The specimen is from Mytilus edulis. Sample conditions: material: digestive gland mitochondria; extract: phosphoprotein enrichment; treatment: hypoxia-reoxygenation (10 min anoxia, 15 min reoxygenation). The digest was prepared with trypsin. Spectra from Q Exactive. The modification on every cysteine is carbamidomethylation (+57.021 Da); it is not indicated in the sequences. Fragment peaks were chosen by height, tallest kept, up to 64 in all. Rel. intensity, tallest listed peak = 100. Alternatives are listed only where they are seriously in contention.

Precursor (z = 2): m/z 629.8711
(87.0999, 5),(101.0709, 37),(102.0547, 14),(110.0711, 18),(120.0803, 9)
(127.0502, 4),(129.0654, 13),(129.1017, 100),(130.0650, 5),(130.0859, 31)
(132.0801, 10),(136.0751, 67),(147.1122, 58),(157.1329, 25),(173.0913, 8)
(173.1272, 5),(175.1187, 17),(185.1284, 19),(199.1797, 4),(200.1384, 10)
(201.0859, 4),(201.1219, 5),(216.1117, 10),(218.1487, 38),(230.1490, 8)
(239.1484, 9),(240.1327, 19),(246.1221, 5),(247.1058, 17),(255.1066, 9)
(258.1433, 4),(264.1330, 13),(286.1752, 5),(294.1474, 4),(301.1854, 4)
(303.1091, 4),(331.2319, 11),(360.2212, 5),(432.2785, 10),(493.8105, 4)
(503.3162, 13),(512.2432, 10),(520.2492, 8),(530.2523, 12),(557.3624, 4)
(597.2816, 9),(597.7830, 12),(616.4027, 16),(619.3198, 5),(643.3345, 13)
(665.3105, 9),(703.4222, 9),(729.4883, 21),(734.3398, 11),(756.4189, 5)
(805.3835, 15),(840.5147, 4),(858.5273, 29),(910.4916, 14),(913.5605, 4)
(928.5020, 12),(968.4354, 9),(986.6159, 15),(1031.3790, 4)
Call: GSQKELLATIAK (99%)
PTMs: none; Bond coverage: 9 of 11; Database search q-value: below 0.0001
Peak labels: 147.11 y1 | 218.15 y2 | 331.23 y3 | 432.28 y4 | 503.32 y5 | 616.40 y6 | 729.49 y7 | 858.53 y8 | 986.62 y9 | 493.81 y9^2+ | 530.25 b5 | 643.33 b6 | 756.42 b7 | 928.50 b9 | 129.10 y1-H2O | 130.09 y1-NH3 | 200.14 y2-H2O | 201.12 y2-NH3 | 840.51 y8-H2O | 127.05 b2-H2O | 255.11 b3-H2O | 512.24 b5-H2O | 910.49 b9-H2O | 286.18 internal LAT | 101.07 imm Q | 102.05 imm E
Likely co-fragmented peptide: QYYADVCAAAK [z=2] - 360.22 y4 | 520.25 y5 | 619.32 y6 | 734.34 y7 | 805.38 y8